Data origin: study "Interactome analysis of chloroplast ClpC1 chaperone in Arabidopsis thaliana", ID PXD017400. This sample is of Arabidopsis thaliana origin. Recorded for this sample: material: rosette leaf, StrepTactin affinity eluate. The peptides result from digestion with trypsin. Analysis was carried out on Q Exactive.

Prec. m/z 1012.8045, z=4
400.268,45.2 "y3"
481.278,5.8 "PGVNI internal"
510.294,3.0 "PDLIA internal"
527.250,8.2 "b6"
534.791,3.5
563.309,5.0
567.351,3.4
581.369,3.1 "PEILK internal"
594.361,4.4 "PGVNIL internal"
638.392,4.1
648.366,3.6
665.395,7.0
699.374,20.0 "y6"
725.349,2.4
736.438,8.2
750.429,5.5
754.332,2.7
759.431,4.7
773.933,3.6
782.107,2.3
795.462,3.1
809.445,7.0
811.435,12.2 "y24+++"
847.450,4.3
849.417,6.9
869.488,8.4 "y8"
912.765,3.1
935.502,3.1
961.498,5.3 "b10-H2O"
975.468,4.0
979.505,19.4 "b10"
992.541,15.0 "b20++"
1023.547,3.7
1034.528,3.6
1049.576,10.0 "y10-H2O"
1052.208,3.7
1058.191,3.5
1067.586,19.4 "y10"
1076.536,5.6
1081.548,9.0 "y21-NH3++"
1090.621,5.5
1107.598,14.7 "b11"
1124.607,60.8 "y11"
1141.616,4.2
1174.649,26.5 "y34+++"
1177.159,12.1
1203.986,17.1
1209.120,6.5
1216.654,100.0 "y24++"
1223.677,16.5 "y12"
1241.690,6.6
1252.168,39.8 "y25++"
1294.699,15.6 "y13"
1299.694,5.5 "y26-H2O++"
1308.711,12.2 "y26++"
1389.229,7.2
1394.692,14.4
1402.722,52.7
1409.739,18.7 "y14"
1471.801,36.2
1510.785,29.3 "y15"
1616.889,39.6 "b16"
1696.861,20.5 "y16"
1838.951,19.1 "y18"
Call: GPN[Deamidated]GLSPEILKPDLIAPGVNILAAWTDAVGPTGLPSDPRK [leaning]